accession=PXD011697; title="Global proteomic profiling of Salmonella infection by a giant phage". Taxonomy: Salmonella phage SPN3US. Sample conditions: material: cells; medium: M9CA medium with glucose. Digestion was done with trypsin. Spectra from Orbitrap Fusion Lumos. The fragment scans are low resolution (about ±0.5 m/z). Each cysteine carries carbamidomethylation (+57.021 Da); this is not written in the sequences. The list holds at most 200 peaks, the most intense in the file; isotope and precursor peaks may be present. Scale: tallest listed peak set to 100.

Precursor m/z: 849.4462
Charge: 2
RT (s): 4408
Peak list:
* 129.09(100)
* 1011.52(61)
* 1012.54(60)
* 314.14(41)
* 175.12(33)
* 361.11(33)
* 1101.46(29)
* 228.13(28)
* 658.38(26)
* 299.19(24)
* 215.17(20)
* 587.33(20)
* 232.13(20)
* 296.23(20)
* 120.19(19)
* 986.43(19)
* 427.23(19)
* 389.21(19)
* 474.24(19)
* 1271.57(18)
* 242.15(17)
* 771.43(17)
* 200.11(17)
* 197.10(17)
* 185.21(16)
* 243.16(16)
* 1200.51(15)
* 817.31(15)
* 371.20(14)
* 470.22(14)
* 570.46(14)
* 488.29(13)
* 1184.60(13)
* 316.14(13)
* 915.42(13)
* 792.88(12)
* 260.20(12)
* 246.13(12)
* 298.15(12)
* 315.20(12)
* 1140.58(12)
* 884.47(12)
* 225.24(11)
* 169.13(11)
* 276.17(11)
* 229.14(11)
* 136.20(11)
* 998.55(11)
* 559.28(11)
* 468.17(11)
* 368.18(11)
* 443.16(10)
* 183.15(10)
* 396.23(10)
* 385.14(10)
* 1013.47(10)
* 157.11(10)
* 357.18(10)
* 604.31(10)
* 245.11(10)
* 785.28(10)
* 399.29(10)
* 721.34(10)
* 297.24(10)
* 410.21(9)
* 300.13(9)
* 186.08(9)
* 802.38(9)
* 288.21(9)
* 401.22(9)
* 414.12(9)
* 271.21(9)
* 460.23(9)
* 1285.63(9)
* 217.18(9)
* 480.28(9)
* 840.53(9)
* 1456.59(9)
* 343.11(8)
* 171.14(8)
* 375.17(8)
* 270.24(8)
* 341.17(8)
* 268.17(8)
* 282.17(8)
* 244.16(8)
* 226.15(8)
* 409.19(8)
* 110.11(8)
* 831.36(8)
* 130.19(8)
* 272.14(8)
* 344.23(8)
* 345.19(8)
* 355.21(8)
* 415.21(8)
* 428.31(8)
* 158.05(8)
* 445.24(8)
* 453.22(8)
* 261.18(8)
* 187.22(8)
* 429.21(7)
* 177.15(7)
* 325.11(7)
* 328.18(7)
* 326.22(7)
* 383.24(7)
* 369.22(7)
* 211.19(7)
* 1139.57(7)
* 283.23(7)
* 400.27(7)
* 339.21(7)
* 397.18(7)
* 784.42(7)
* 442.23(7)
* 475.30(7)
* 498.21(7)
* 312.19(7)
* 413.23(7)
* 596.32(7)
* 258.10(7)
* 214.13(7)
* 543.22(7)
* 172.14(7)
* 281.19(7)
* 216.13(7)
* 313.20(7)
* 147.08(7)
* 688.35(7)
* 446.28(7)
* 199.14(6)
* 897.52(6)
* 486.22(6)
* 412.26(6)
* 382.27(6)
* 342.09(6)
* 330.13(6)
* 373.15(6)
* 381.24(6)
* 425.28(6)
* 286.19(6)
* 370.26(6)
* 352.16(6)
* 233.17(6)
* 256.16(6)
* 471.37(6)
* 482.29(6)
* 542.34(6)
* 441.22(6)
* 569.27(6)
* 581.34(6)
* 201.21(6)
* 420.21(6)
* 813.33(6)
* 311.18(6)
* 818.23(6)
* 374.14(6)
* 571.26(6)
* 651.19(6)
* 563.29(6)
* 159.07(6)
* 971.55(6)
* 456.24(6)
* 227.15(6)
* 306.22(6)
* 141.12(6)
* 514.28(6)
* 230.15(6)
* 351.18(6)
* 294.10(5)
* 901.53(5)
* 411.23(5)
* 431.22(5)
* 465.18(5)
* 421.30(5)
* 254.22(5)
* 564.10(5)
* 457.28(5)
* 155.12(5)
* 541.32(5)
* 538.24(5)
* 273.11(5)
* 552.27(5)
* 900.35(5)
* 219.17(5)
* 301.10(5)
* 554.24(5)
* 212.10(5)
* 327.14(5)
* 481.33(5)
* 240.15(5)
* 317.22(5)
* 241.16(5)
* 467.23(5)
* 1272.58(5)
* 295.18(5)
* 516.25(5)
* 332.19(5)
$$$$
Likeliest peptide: LNAQAVDALNELAEAR (prob. 0.99)
PTMs: none
Calculated mass: 1696.8744 Da
Precursor error: +2.0 ppm
Measured neutral mass: 1696.878 Da
Order taken from the database: none
Peaks accounted for: [(175.12, "y1"), (1101.46, "y10"), (228.13, "b2"), (299.19, "b3"), (986.43, "y9"), (427.23, "b4"), (1271.57, "y12"), (200.11, "a2"), (1200.51, "y11"), (470.22, "a5"), (915.42, "y8"), (792.88, "y15++"), (246.13, "y2"), (559.28, "y5"), (157.11, "y1-H2O"), (357.18, "y3-H2O"), (399.29, "a4"), (410.21, "b4-NH3"), (802.38, "y7"), (271.21, "a3"), (480.28, "b5-H2O"), (840.53, "precursor-H2O++"), (375.17, "y3"), (282.17, "b3-NH3"), (409.19, "b4-H2O"), (211.19, "b2-NH3"), (1139.57, "b11"), (498.21, "b5"), (281.19, "b3-H2O"), (688.35, "y6"), (446.28, "y4"), (897.52, "y8-H2O"), (541.32, "y5-H2O"), (1272.58, "y12 M+1")]